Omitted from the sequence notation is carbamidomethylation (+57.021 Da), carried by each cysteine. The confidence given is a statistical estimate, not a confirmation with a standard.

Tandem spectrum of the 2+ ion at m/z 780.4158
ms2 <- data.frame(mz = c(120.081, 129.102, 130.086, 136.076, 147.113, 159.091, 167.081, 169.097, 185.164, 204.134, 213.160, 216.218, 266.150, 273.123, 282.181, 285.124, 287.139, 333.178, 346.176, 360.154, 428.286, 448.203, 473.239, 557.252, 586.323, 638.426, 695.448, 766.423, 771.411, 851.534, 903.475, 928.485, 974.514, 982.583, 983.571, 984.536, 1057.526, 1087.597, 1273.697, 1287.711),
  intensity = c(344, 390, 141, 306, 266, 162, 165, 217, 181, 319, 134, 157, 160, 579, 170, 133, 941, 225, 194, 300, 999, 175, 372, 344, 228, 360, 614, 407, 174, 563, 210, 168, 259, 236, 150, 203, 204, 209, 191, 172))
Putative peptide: QTGGSLLTEPCRLK, 60%
Ions assigned:
  129.102 y1-H2O
  130.086 y1-NH3
  147.113 y1
  287.139 b3
  771.411 parent-H2O++
  903.475 y7
  1273.697 y11

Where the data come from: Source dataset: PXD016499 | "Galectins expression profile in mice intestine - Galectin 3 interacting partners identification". Sample organism: Mus musculus. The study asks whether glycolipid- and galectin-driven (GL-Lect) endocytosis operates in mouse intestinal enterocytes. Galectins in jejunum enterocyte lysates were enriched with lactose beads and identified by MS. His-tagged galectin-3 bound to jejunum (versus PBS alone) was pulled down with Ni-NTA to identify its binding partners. Conditions of this sample: strain: C57BL/6; material: jejunum enterocytes. Protein cleavage by trypsin. Note that fragmentation was by HCD.